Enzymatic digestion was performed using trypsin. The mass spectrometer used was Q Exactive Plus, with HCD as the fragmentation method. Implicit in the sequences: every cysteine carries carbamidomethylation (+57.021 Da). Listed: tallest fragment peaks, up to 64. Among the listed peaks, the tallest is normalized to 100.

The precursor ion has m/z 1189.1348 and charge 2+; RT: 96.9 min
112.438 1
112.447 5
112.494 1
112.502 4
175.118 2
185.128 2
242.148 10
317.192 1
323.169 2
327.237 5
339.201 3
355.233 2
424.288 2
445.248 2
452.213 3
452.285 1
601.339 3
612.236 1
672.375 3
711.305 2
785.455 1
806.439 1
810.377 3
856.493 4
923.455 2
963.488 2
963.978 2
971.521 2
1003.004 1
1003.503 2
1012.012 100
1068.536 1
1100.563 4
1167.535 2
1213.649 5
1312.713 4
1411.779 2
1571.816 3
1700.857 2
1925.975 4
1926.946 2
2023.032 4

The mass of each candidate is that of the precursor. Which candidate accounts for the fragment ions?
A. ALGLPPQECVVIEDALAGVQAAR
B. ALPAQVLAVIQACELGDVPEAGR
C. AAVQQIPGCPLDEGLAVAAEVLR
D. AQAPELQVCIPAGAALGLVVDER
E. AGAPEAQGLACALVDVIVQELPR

A.

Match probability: 99%
Peak labels: 1012.012 = y19++ | 242.148 = b3 | 1213.649 = y12 | 327.237 = a4 | 1312.713 = y13 | 856.493 = y9 | 1100.563 = y11 | 2023.032 = y19 | 1925.975 = y18 | 601.339 = y6 | 1571.816 = y15 | 672.375 = y7 | 452.213 = int PPQE | 971.521 = y10 | 185.128 = b2 | 711.305 = int PPQECV | 963.488 = y18++ | 445.248 = y4 | 323.169 = int PPQ | 1411.779 = y14 | 1700.857 = y16 | 355.233 = b4 | 424.288 = a5 | 175.118 = y1 | 1003.503 = y19-NH3++ | 452.285 = b5 | 806.439 = b8 | 317.192 = y3 | 785.455 = y8 | 1003.004 = y19-H2O++